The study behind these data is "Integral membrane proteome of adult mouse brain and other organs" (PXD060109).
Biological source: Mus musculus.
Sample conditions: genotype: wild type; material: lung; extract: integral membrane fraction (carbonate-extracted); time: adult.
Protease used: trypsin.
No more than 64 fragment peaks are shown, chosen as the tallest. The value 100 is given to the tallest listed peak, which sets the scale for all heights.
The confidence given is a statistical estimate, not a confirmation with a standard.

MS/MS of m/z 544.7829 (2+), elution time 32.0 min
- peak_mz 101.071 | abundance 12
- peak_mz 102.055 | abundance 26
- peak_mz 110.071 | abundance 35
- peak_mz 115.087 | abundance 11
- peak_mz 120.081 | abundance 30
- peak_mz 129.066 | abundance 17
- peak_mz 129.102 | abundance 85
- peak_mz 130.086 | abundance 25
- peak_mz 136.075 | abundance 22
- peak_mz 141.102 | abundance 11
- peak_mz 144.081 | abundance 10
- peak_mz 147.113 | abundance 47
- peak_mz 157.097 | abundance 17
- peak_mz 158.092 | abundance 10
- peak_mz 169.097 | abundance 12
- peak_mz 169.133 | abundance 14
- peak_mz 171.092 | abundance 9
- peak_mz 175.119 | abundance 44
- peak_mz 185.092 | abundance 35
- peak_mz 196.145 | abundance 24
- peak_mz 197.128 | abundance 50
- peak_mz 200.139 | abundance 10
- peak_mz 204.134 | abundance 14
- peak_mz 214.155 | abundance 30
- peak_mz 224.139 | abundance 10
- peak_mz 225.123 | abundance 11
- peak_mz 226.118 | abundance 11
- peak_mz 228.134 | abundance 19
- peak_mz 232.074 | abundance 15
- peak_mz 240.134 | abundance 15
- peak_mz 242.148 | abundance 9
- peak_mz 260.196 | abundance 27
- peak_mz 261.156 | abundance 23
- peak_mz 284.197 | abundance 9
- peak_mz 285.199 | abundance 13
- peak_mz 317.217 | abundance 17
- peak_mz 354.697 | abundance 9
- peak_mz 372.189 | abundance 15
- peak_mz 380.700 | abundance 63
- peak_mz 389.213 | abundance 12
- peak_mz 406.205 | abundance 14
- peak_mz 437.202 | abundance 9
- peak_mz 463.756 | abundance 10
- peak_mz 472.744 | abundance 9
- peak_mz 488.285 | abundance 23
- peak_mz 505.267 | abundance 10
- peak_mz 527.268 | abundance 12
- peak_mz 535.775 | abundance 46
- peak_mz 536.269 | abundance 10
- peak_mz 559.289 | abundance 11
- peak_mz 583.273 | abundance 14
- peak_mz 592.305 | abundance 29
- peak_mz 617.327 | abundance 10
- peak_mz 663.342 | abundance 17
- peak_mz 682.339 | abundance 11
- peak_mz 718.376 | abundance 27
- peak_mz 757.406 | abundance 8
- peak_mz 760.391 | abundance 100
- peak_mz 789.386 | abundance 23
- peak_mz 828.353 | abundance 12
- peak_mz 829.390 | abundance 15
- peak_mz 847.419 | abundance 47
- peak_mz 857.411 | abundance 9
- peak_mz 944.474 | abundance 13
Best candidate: QIETEVQNK
Estimated probability: 99%
Modified residues: none; Elemental formula: C45H77N13O18; Explained intensity: 37%; Bond coverage: 7 of 8; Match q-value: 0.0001; Taxon: Mus musculus; Observed mass: 1087.551 Da; Stretches of unproven order: Q1-I2
Fragment annotation: {"a1": 101.07, "imm(E)": 102.06, "y1-H2O": 129.10, "y1-NH3": 130.09, "y1": 147.11, "a2": 214.16, "b2-H2O": 224.14, "b2-NH3": 225.12, "b2": 242.15, "y2": 261.16, "y3-NH3": 372.19, "y3": 389.21, "y4": 488.29, "precursor-H2O(2+)": 535.78, "precursor-NH3(2+)": 536.27, "b5-H2O": 583.27, "y5": 617.33, "b6-H2O": 682.34, "y6": 718.38, "y7-H2O": 829.39, "y7": 847.42}